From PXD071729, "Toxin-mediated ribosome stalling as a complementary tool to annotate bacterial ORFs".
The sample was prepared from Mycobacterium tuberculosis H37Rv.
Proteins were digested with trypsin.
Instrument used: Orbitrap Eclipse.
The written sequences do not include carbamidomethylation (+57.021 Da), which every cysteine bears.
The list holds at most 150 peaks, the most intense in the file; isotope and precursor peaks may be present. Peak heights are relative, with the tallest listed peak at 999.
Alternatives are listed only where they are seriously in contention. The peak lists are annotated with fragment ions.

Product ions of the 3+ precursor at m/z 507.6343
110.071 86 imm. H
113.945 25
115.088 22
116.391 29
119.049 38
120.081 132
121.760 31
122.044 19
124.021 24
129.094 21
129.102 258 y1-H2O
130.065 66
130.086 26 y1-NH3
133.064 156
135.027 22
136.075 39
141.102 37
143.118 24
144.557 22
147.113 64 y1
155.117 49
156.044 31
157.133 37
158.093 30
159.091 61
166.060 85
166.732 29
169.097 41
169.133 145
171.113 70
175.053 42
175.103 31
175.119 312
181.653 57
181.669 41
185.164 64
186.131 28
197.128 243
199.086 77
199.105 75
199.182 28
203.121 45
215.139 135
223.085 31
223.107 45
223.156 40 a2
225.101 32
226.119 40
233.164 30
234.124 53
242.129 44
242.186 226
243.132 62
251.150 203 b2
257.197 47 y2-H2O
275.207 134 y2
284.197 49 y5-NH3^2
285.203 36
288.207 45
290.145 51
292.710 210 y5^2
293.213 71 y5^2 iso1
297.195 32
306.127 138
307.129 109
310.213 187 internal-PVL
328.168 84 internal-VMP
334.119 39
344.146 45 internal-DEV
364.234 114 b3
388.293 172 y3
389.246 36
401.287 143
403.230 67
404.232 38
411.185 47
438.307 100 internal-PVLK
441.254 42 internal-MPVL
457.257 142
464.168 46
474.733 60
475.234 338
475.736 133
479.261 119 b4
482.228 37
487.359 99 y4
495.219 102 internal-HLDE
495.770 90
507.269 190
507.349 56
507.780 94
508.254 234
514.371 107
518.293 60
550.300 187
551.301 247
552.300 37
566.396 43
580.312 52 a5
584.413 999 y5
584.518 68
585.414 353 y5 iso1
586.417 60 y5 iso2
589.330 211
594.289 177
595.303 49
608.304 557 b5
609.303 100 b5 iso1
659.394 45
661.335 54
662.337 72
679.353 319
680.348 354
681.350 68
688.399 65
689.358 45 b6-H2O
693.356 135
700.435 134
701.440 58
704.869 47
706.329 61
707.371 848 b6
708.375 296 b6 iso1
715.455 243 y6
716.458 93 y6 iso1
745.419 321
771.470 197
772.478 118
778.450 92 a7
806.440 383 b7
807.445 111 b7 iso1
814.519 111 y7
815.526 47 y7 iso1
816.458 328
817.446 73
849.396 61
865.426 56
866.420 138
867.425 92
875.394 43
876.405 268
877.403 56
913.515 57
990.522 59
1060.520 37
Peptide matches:
1. IHLDEVVMPVLKK (high, 99%)
Mods: none
Formula: C70H121N17O18S
Calculated monoisotopic mass: 1519.8796 Da
Precursor mass error: +1.0 ppm
Backbone bonds with an ion: 11 of 12
From protein: Putative acyl-[acyl-carrier-protein] desaturase DesA1 (desA1, P9WNZ7)
Protein positions: 257-269
Protein's organism: Mycobacterium tuberculosis
Measured neutral mass: 1519.881 Da
Order not fixed by the main ion series: I1-H2